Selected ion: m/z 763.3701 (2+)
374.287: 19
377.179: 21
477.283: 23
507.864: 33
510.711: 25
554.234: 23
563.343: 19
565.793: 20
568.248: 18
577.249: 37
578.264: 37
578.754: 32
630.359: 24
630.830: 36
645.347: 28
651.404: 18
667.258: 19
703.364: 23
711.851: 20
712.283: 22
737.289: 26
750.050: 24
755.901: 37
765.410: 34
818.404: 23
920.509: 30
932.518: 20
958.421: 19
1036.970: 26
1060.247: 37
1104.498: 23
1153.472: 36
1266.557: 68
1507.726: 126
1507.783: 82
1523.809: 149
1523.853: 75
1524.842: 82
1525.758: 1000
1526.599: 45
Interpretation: QC(+57.02)VSREDYDLIK
Probability: 60%
Peak assignments:
374.287: 19 ?
377.179: 21 ?
477.283: 23 ?
507.864: 33 ?
510.711: 25 b8-H2O++
554.234: 23 ?
563.343: 19 ?
565.793: 20 ?
568.248: 18 ?
577.249: 37 ?
578.264: 37 ?
578.754: 32 ?
630.359: 24 ?
630.830: 36 ?
645.347: 28 ?
651.404: 18 ?
667.258: 19 ?
703.364: 23 ?
711.851: 20 ?
712.283: 22 ?
737.289: 26 ?
750.050: 24 ?
755.901: 37 ?
765.410: 34 ?
818.404: 23 ?
920.509: 30 ?
932.518: 20 ?
958.421: 19 ?
1036.970: 26 ?
1060.247: 37 ?
1104.498: 23 ?
1153.472: 36 b9+
1266.557: 68 b10+
1507.726: 126 ?
1507.783: 82 ?
1523.809: 149 ?
1523.853: 75 ?
1524.842: 82 ?
1525.758: 1000 ?
1526.599: 45 ?

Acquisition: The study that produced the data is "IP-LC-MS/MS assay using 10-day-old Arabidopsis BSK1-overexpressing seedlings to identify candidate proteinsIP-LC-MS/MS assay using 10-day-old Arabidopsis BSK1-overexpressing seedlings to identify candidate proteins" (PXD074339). The sample material stems from Arabidopsis thaliana. The sample: material: seedlings; time: 10 days; extract: anti-GFP immunoprecipitation. Digested with trypsin. For these measurements the instrument was timsTOF Pro and fragmentation was done by CID.